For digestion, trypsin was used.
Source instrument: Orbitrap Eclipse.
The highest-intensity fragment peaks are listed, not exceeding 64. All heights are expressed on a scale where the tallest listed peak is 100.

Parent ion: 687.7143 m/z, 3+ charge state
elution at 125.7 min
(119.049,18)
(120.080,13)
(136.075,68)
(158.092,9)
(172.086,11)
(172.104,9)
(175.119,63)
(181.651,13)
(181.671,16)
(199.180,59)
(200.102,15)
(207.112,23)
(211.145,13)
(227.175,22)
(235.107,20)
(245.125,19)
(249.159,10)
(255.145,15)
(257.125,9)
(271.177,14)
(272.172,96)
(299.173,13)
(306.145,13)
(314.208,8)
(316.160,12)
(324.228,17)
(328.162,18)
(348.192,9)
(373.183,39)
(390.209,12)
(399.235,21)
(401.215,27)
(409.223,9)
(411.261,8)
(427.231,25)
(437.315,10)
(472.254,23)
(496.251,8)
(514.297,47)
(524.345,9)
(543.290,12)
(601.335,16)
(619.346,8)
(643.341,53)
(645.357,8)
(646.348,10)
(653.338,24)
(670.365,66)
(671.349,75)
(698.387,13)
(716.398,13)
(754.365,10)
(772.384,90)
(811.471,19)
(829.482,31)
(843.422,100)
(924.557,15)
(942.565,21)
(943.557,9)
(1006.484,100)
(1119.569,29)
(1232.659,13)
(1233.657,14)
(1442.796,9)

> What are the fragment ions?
[(175.12, "y_1 +R"), (272.17, "y_2 +P"), (401.22, "y_3 +E"), (514.30, "y_4 +I"), (643.34, "y_5 +E"), (772.38, "y_6 +E"), (843.42, "y_7 +A"), (1006.48, "y_8 +Y"), (1119.57, "y_9 +L"), (1232.66, "y_10 +L"), (1442.80, "y_12 +PL"), (227.18, "b_2 +LL"), (314.21, "b_3 +S"), (619.35, "b_6 +FAS"), (716.40, "b_7 +P"), (829.48, "b_8 +L"), (942.57, "b_9 +L"), (158.09, "y_1-NH3"), (255.15, "y_2-NH3"), (601.34, "b_6-H2O"), (698.39, "b_7-H2O"), (811.47, "b_8-H2O"), (924.56, "b_9-H2O"), (199.18, "a_2"), (207.11, "internal SF-CO"), (211.15, "internal PL"), (235.11, "internal SF"), (306.15, "internal SFA"), (324.23, "internal PLL"), (348.19, "internal LSF"), (411.26, "internal SPLL"), (437.32, "internal PLLL"), (120.08, "imm. F"), (136.08, "imm. Y"), (1233.66, "y_10 isotope")]

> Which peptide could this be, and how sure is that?
LLSFASPLLLYAEEIEPR
ID confidence: 99%

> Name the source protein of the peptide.
Trehalase (Rv2402, P71741), residues 619 to 636.